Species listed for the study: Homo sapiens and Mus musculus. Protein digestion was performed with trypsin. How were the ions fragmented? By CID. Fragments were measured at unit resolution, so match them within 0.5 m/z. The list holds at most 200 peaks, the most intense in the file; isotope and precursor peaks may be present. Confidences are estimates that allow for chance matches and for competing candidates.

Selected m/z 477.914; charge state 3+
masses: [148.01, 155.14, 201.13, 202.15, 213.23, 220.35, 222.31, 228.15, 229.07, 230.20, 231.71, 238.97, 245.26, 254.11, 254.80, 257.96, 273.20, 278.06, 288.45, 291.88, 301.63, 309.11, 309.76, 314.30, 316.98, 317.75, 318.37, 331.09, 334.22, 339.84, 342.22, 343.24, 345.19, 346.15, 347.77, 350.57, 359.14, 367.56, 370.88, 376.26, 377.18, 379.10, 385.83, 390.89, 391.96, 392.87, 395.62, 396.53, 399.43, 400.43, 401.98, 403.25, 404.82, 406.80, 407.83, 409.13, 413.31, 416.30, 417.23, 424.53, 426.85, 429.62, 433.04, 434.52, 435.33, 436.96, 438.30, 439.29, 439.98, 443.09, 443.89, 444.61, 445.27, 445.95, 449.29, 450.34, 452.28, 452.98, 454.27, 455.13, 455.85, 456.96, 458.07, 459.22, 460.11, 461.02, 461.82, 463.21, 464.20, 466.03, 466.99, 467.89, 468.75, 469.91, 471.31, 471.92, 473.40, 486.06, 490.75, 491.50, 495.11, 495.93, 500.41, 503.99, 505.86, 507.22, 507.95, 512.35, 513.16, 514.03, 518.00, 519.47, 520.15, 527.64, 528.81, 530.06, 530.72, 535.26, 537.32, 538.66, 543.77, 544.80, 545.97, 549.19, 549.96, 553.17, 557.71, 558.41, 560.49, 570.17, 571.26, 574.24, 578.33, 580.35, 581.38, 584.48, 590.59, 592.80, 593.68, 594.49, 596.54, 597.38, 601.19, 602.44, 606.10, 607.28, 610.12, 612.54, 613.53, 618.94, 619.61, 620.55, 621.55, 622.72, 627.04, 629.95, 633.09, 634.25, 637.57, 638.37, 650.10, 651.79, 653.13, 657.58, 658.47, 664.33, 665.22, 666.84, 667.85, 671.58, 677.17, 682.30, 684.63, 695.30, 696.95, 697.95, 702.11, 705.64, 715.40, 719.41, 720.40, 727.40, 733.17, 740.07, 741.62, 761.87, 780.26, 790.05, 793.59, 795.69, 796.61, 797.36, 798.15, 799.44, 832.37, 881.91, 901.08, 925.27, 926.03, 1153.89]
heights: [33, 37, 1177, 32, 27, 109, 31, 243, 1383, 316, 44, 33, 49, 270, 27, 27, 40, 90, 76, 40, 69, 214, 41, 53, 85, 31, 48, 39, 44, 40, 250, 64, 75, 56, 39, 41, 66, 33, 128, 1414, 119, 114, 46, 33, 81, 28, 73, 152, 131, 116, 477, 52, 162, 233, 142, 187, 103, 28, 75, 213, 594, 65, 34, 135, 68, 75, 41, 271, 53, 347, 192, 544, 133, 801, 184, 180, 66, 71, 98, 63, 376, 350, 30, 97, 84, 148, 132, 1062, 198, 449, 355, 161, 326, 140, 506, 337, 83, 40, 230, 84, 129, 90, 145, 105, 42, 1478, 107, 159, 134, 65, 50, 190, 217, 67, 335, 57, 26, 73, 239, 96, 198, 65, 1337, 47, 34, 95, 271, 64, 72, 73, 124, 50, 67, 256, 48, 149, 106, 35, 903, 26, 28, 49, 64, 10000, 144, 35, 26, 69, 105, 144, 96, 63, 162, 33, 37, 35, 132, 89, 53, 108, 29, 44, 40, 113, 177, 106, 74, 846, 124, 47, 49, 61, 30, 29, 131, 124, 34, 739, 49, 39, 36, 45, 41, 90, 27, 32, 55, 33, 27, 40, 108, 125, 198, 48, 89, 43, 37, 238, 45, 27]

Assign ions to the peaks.
376.26 y1, 507.22 y2, 254.11 y2++, 426.85 y5++, 545.97 y7++, 602.44 y8++, 401.98 y8+++, 666.84 y9++, 229.07 b2, 342.22 b3, 443.09 b4, 580.35 b5, 925.27 b8, 463.21 b8++, 528.81 b9++, 201.13 a2, 593.68 y8-H2O++ or y8-NH3++, 471.92 precursor-H2O+++, 377.18 y1 isotope, 581.38 b5 isotope

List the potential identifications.
VEITHC[Carbamidomethyl]GQMK[TMT6plex]
Confidence: 99%
Could also be: none